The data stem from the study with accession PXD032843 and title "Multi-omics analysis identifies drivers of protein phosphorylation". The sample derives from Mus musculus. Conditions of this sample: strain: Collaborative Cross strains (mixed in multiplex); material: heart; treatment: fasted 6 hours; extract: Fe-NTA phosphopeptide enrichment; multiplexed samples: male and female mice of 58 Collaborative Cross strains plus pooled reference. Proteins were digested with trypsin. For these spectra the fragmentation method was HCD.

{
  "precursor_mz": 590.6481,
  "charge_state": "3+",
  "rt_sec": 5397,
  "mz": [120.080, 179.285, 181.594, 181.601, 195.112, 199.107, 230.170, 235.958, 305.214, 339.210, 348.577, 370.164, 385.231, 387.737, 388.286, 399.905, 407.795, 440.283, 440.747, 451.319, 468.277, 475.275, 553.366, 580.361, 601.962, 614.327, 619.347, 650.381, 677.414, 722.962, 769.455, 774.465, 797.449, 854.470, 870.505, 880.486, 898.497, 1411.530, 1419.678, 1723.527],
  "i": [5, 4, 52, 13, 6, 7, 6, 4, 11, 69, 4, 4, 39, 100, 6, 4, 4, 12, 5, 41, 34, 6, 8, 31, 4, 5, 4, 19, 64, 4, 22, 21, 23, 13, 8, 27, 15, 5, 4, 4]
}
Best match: [+304.2071]-YLS[+79.9663]FTPPEK[+304.2071]
Estimated probability: 95%
Other possibilities: none in contention
PTMs: a TMTpro tag on the N-terminus, phosphorylation on S3 and a TMTpro tag on K9
Elemental formula: C68[13C]14H127N12[15N]4O24P
Explained intensity: 65%
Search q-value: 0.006
Taxon: Mus musculus
Measured neutral mass: 1768.922 Da
Labelled peaks: 120.080 [imm F], 195.112 [PP internal], 199.107 [TP internal], 305.214 [whole tag], 339.210 [y3(2+)], 387.737 [y4(2+)], 440.283 [a1], 451.319 [y1], 468.277 [b1], 553.366 [a2], 580.361 [y2], 650.381 [b3-H3PO4], 677.414 [y3], 774.465 [y4], 797.449 [b4-H3PO4], 898.497 [b5-H3PO4]